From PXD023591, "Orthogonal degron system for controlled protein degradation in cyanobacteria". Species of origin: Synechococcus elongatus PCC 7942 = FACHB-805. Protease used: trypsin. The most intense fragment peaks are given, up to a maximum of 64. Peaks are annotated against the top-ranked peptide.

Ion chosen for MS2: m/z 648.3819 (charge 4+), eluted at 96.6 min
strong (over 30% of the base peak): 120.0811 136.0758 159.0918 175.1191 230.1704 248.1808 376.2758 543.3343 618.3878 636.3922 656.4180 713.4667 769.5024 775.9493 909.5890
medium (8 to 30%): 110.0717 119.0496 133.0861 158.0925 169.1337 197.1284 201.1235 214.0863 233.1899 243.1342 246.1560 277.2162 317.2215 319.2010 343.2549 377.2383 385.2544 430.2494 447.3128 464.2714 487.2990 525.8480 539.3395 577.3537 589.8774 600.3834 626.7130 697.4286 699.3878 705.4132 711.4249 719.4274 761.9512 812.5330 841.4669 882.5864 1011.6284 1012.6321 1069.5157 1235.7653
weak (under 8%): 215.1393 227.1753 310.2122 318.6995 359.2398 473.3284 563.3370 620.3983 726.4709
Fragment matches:
y1-NH3	158.09
Imm-W	159.09
y1	175.12
cleaved tag	230.17
internal PVI	310.21
b1	343.25
y3	359.24
y4	487.30
b7^2	525.85
b8^2	589.88
y5	600.38
b9^2	618.39
b10^2	711.42
y6	713.47
b11^2	775.95
y7	812.53
b12^2	841.47
y8	909.59
b9	1235.77
Suggested sequence: [+229.1629]-LLRPVIEQGWEMPVLLQALR [near certain, 99%]
Elemental formula: C117[13C]4H201N30[15N]O29S
Explained intensity: 34%
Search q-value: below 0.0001
Protein's organism: Synechococcus elongatus
Order not shown by the fragments: L2-E7, A18-L19